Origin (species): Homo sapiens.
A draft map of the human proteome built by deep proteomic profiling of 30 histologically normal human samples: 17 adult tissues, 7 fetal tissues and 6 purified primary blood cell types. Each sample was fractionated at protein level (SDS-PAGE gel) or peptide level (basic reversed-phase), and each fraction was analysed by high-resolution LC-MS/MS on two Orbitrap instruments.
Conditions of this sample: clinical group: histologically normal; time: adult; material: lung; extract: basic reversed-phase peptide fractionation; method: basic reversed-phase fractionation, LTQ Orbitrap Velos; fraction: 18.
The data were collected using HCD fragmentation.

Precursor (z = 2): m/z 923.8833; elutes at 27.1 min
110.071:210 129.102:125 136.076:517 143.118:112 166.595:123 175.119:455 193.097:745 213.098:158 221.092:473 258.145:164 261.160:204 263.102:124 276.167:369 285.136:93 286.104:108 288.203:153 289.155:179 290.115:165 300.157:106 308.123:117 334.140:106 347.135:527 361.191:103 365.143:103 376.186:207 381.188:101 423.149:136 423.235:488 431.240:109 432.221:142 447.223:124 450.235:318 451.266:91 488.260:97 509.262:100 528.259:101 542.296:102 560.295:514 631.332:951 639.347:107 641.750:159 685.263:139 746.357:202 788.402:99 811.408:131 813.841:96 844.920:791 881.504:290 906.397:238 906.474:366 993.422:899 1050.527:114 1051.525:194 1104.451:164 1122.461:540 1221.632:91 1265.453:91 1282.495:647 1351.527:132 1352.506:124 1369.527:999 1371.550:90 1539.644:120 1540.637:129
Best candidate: GYSGLSC(cam)ESC(cam)DAHFTR, 0.99
Modified residues: carbamidomethylation on C7 and carbamidomethylation on C10; Formula: C75H111N23O28S2; Precursor mass error: +6.0 ppm; Explained intensity: 65%; Species: Homo sapiens; Order taken from the database: G1-Y2
Fragment matches:
imm. H	110.071
imm. Y	136.076
y1	175.119
a2	193.097
b2	221.092
int SGL	258.145
y2	276.167
int HF	285.136
b3-18	290.115
b3	308.123
b4-18	347.135
b4	365.143
y3	423.235
y4	560.295
y5	631.332
y10^2+	641.750
y11^2+	685.263
y6	746.357
y14^2+	813.841
y7	906.397
y8	993.422
y9-18	1104.451
y9	1122.461
y10	1282.495
y11-18	1351.527
y11-17	1352.506
y11	1369.527
y13	1539.644
y13 iso1	1540.637